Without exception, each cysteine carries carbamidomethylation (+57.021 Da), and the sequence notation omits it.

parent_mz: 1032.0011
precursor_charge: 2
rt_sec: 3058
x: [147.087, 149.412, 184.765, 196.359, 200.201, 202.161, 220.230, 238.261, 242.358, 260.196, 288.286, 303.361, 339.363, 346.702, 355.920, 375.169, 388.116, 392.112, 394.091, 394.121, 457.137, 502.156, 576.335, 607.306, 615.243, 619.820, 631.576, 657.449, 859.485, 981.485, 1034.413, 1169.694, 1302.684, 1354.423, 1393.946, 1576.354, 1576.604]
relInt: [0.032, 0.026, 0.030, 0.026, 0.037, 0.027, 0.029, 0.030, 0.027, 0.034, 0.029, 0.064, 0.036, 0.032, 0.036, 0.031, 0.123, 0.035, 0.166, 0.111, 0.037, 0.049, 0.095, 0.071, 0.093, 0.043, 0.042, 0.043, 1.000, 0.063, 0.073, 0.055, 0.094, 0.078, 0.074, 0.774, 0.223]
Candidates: {"EEM(ox)NLQTDNIPSVGTSALK": "60%"}
Fragment annotation:
m/z 260.196: y2
m/z 576.335: y6
m/z 859.485: y9
m/z 1302.684: y13
m/z 388.116: b3-H2O
m/z 502.156: b4-H2O
m/z 615.243: b5-H2O
m/z 375.169: int. M(ox)NL

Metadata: The biological source of the sample is Schistosoma mansoni. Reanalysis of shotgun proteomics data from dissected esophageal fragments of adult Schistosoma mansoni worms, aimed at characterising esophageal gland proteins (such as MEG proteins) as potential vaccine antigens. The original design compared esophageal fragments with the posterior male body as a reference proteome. Sample conditions: material: esophageal fragment of adult worm; time: adult, 45 days after mouse infection. Peptides were produced with trypsin as the protease. Acquisition instrument: Q Exactive HF.